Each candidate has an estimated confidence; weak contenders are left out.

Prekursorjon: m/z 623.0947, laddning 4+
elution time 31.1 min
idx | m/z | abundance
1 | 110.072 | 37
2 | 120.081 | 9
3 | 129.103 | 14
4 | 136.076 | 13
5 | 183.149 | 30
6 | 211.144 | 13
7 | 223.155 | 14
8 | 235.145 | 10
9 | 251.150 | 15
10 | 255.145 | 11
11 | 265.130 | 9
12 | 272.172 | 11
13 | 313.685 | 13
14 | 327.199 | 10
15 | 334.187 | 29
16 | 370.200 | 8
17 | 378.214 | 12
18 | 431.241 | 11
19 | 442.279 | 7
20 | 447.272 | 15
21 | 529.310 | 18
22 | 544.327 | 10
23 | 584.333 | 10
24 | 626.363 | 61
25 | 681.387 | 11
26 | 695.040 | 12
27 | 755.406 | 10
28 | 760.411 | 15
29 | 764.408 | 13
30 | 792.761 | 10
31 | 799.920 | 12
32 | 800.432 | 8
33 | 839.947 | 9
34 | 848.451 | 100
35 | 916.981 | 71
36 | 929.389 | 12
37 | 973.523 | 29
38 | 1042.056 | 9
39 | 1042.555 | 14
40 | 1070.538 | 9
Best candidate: LPPVHIHPAFARQAAQEPSAVPR
Estimated confidence: firm
Runners-up: none
Mods: none; Mass error: +1.8 ppm; Order not shown by the fragments: P3-V4, F10-Q16, A20-V21, P22-R23
Ion assignments: 848.451 -> y16^2, 916.981 -> y17^2, 626.363 -> y6, 110.072 -> immonium H, 183.149 -> a2, 334.187 -> internal-PVH, 973.523 -> y18^2, 529.310 -> y5, 251.150 -> internal-HI, 760.411 -> y21^3, 447.272 -> internal-PVHI, 223.155 -> internal-HI-28, 1042.555 -> y19^2 iso1, 764.408 -> y14^2, 313.685 -> y6^2, 211.144 -> b2, 695.040 -> y19^3, 799.920 -> y15^2, 255.145 -> y2-17, 431.241 -> internal-PPVH, 681.387 -> internal-PPVHIH, 272.172 -> y2, 544.327 -> b5, 584.333 -> internal-PVHIH, 755.406 -> y7, 792.761 -> y22^3, 1042.056 -> y19^2, 120.081 -> immonium F, 839.947 -> y16-17^2, 442.279 -> y4

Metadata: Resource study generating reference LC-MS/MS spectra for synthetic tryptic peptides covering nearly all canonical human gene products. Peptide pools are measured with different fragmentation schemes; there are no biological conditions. The sample: run type: standard. Fragmentation used: HCD. No biological sample was used; the peptides were synthesised.